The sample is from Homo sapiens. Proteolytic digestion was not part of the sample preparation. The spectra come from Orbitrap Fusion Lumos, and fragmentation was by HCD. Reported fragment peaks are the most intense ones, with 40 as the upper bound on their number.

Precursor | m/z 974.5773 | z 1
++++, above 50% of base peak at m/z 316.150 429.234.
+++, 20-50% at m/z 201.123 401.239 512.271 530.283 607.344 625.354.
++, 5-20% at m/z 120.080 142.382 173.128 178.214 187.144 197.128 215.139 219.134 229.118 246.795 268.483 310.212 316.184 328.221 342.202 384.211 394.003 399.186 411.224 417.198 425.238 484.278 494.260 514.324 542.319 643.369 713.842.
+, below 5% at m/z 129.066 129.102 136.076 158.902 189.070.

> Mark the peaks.
316.150 -> b3; 429.234 -> b4; 401.239 -> a4; 625.354 -> b6-H2O; 201.123 -> b2; 310.212 -> internal IIT-H2O; 215.139 -> internal IT; 229.118 -> internal LD; 643.369 -> b6; 411.224 -> b4-H2O; 197.128 -> internal IT-H2O; 219.134 -> y2; 542.319 -> b5; 173.128 -> a2; 514.324 -> a5; 328.221 -> internal IIT; 316.184 -> internal TIT; 342.202 -> internal LDI; 187.144 -> internal IT-CO

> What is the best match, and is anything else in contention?
1. SLDIITITV [probable]

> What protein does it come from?
Polyamine-transporting ATPase 13A3 (ATP13A3, Q9H7F0), residues 446 to 454.

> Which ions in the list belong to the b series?
b2, b3, b4, b5 and b6.